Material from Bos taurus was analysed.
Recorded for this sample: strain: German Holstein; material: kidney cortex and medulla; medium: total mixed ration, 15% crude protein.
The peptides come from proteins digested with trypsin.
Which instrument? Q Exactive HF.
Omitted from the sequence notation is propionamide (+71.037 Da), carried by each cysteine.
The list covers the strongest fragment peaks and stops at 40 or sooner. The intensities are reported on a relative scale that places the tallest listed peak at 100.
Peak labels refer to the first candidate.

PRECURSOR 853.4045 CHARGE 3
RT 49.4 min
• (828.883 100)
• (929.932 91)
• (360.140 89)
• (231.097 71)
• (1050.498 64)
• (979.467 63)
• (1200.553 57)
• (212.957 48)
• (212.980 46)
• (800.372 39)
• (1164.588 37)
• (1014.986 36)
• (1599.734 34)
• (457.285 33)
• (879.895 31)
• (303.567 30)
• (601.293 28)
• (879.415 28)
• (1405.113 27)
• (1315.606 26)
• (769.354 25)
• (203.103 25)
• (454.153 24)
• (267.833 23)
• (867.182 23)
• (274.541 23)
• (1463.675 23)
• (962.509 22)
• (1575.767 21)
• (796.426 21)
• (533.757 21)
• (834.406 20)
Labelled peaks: a2 203.103; b2 231.097; b3 360.140; y4 457.285; y14++ 800.372; y15++ 828.883; y16++ 879.415; y17++ 929.932; y18++ 979.467; y19++ 1014.986; y20++ 1050.498; y10 1200.553; y14 1599.734
Candidate: TEEVAAVTTGPSTNPDSEWEGPKR
Match confidence: 0.90
Also possible: none found
Molecular formula: C108H168N30O42; Error: -0.6 ppm; From protein: Protein 4.1 (EPB41, A0A3Q1LTG0); Protein's organism: Bos taurus; Order taken from the database: T1-E2, P11-N14, P15-E20, G21-R24